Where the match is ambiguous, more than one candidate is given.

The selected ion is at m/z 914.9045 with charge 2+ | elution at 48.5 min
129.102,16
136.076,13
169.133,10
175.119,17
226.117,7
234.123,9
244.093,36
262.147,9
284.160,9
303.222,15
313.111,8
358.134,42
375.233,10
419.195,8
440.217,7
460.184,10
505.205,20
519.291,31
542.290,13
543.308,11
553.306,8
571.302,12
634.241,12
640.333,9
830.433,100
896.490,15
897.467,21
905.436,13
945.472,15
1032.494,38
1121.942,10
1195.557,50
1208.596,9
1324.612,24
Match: [+57.0215]-ADNFEYSDPVDGSISR
Certainty: 70%
Fragment assignments:
129.102,16 <n/a>
136.076,13 <Imm-Y>
169.133,10 <n/a>
175.119,17 <y1>
226.117,7 <n/a>
234.123,9 <n/a>
244.093,36 <b2>
262.147,9 <y2>
284.160,9 <n/a>
303.222,15 <n/a>
313.111,8 <n/a>
358.134,42 <b3>
375.233,10 <y3>
419.195,8 <n/a>
440.217,7 <n/a>
460.184,10 <n/a>
505.205,20 <b4>
519.291,31 <y5>
542.290,13 <n/a>
543.308,11 <n/a>
553.306,8 <n/a>
571.302,12 <n/a>
634.241,12 <b5>
640.333,9 <n/a>
830.433,100 <y8>
896.490,15 <n/a>
897.467,21 <n/a>
905.436,13 <n/a>
945.472,15 <y9>
1032.494,38 <y10>
1121.942,10 <n/a>
1195.557,50 <y11>
1208.596,9 <n/a>
1324.612,24 <y12>

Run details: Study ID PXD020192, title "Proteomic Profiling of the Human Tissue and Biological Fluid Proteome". Sample source (organism): Homo sapiens. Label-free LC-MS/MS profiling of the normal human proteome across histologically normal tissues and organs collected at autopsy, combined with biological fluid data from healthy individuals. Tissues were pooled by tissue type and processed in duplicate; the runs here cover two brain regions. Sample details: material: medulla oblongata; clinical group: normal. Digest: trypsin. Spectra from Q Exactive HF, fragmentation method HCD.